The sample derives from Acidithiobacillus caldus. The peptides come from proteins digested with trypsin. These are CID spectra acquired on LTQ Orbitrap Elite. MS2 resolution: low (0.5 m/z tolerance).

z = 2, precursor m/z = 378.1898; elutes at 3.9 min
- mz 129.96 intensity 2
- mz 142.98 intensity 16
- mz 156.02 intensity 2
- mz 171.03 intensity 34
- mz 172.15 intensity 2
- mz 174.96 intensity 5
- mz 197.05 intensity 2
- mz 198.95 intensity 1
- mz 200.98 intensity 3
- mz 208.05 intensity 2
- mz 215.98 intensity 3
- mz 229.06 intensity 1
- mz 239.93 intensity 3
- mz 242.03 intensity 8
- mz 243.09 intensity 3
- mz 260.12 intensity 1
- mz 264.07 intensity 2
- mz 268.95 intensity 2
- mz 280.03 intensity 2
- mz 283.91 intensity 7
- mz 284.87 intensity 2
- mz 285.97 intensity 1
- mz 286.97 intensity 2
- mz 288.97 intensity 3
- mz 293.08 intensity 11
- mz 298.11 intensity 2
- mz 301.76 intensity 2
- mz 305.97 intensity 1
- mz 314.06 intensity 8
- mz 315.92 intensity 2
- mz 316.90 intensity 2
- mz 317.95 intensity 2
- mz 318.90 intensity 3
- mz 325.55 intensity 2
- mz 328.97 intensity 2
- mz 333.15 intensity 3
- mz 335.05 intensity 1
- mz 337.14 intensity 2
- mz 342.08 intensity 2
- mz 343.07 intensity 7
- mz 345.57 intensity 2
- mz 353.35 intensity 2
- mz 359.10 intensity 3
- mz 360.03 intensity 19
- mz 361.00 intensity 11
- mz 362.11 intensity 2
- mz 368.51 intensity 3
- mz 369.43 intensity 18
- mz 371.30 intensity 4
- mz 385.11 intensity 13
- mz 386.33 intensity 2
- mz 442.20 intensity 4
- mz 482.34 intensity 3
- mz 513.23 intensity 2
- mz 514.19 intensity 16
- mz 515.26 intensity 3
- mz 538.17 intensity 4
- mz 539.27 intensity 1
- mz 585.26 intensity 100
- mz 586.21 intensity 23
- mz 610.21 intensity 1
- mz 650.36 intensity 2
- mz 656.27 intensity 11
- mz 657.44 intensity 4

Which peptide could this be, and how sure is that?
VAAEAASH
ID confidence: very strong
Other possibilities: none found

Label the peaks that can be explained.
585.26 y6 | 171.03 b2 | 586.21 y6+i | 369.43 precursor-H2O^2 | 514.19 y5 | 142.98 a2 | 385.11 y4 | 656.27 y7 | 293.08 y6^2 | 242.03 b3 | 314.06 y3 | 442.20 b5 | 371.30 b4 | 657.44 y7+i | 243.09 y2 | 515.26 y5+i | 513.23 b6

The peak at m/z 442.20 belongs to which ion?
At m/z 442.20 the ion is b5, which denotes the first 5 residues (VAAEA), charge 1+.

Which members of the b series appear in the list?
b2, b3, b4, b5 and b6.

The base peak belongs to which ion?
m/z 585.26 is y6: the last 6 residues (AEAASH), charge 1+.

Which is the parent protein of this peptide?
Iron-sulfur cluster assembly scaffold protein IscU (BAE27_13595, A0A1E7YX71), residues 134 to 141.